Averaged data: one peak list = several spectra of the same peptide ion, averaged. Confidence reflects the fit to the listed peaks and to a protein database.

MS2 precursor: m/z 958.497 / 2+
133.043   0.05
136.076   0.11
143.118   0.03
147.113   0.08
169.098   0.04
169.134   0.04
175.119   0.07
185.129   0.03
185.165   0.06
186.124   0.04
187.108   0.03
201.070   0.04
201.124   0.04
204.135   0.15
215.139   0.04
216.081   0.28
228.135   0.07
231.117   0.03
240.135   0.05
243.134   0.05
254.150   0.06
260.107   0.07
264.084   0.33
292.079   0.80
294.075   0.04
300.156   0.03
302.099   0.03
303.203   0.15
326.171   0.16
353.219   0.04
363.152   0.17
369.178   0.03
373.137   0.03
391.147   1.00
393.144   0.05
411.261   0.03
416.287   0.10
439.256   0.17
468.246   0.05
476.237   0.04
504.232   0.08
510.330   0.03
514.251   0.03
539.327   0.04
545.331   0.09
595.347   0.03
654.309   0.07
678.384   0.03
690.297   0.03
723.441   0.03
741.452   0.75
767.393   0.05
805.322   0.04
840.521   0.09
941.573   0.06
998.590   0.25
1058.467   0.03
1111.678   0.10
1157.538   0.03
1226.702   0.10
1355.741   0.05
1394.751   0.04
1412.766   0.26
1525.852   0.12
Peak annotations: [(133.043, "a1"), (147.113, "y1"), (186.124, "y2-H2O"), (187.108, "y2-NH3"), (201.124, "internal TV"), (204.135, "y2"), (215.139, "internal EI-CO"), (231.117, "internal MV"), (243.134, "internal EI"), (264.084, "a2"), (292.079, "b2"), (300.156, "internal IGE"), (302.099, "internal GED"), (303.203, "y3"), (326.171, "internal PVE"), (363.152, "a3"), (373.137, "b3-H2O"), (391.147, "b3"), (416.287, "y4"), (439.256, "internal PVEI"), (476.237, "a4"), (504.232, "b4"), (545.331, "y5"), (595.347, "internal PVEIVG"), (690.297, "b6"), (723.441, "y7-H2O"), (741.452, "y7"), (805.322, "b7"), (840.521, "y8"), (941.573, "y9"), (998.590, "y10"), (1058.467, "b10-H2O"), (1111.678, "y11"), (1157.538, "b11-H2O"), (1226.702, "y12"), (1355.741, "y13"), (1394.751, "y14-H2O"), (1412.766, "y14"), (1525.852, "y15")]
Sequence: C[+57.0215]MVIGEDLGTVPVEIVGK [99%]
Monoisotopic mass: 1914.9795 Da
Explained intensity: 80%
Backbone bonds with an ion: 15 of 17
Source protein: 4-alpha-glucanotransferase (malQ, P15977)
Protein positions: 491-508
Organism: Escherichia coli
Order not shown by the fragments: C1-M2, P12-V13

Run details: Derived from Escherichia coli. Acquired with HCD fragmentation.